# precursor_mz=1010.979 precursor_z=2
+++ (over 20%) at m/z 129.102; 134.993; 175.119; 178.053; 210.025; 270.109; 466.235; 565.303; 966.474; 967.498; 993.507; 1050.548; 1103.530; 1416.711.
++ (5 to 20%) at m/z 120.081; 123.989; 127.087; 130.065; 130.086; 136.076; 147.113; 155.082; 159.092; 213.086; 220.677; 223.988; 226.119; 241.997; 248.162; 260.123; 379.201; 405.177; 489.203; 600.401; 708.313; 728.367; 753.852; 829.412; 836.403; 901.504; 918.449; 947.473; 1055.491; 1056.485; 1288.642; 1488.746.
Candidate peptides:
#1 GPDYTAEALHHTYVSMTK (confidence 0.99)
PTMs: none
Monoisotopic mass: 2019.9360 Da
Matched intensity: 40%
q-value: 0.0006
Protein match: Nitric-oxide reductase (MELA_02433, A0A564ZL32)
Explained peaks: 127.09 is a2, 129.10 is y1-H2O, 130.09 is y1-NH3, 136.08 is imm Y, 147.11 is y1, 155.08 is b2, 248.16 is y2, 270.11 is b3, 379.20 is y3, 466.24 is y4, 565.30 is y5, 728.37 is y6, 829.41 is y7, 966.47 is y8, 1055.49 is b10, 1103.53 is y9, 1416.71 is y12

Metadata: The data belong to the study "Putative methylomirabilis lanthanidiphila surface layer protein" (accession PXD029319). Material from Candidatus Methylomirabilis lanthanidiphila was analysed. The sample: material: enriched S-layer patches from bioreactor enrichment culture; medium: nitrite mineral medium with methane; extract: S-layer enrichment (SDS boiling, ultracentrifugation). The digest was prepared with trypsin. Instrument | Q Exactive.